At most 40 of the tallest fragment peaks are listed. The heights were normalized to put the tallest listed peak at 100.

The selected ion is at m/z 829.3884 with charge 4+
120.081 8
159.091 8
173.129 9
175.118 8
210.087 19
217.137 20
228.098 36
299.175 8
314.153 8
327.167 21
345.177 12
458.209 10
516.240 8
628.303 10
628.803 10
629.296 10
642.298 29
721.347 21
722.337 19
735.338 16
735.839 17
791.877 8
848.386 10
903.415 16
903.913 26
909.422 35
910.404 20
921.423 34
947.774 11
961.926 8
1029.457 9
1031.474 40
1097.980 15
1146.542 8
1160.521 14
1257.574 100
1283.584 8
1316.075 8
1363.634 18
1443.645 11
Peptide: GSTVMIPSYALHHDPQHWPEPEEFQPER
Certainty: probable, 90%
Mods: none | Calculated mass: 3313.5251 Da | Matched intensity: 60% | Bond coverage: 10 of 27 | Protein match: Cytochrome P450 3A41 (Cyp3a41a, Q9JMA7) | Position in protein: 392-419 | Protein's organism: Mus musculus
Annotation:
y10: 1257.574
y8: 1031.474
b3-18: 228.098
y22^3: 909.422
y14^2 isotope: 903.913
b4-18: 327.167
y11^2: 722.337
y22^2: 1363.634
y14^2: 903.415
y17^2: 1097.980
y9: 1160.521
b4: 345.177
y11: 1443.645
b5-18: 458.209
y10^2: 629.296
y16^2: 1029.457
imm(F): 120.081
y1: 175.118
y8^2: 516.240
imm(W): 159.091

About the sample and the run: Species sampled: Mus musculus. The sample: strain: CD-1 IGS. enzyme=trypsin. Mass spectrometer used: Orbitrap Fusion.